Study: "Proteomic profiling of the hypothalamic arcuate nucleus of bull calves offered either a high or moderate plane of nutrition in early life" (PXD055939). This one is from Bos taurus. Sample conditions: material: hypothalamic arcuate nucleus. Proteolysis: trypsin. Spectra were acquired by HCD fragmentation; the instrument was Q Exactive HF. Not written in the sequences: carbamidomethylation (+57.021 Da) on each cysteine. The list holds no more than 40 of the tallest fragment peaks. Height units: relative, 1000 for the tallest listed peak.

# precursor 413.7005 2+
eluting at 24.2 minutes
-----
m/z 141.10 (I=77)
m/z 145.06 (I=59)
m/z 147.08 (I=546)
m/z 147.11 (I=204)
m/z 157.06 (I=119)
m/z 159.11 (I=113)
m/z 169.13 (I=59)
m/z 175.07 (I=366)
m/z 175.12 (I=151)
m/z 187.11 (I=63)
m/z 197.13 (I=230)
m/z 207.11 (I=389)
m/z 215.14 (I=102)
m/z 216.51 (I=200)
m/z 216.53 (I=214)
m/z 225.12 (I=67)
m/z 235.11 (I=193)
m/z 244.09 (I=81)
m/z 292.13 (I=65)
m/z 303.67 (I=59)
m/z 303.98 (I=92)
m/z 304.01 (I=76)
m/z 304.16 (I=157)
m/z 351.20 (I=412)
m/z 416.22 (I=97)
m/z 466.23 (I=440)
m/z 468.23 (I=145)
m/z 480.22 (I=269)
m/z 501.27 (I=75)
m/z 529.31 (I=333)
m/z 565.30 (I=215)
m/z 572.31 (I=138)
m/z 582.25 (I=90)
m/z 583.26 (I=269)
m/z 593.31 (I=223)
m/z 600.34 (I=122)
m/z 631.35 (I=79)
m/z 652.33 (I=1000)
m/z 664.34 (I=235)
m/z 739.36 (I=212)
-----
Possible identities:
1. SSSVDGFK (confidence 0.99)
PTMs: none
Theoretical neutral mass: 825.3868 Da
Precursor error: -0.5 ppm
Matched intensity: 47%
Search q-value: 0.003
Species: Bos taurus
Specificity: one end was not made by the enzyme
Residues whose order the peaks leave open: G6-F7
Annotated peaks: 147.08 [a2], 147.11 [y1], 157.06 [b2-H2O], 159.11 [internal SV-CO], 175.07 [b2], 187.11 [internal SV], 244.09 [b3-H2O], 351.20 [y3], 466.23 [y4], 565.30 [y5], 652.33 [y6], 739.36 [y7]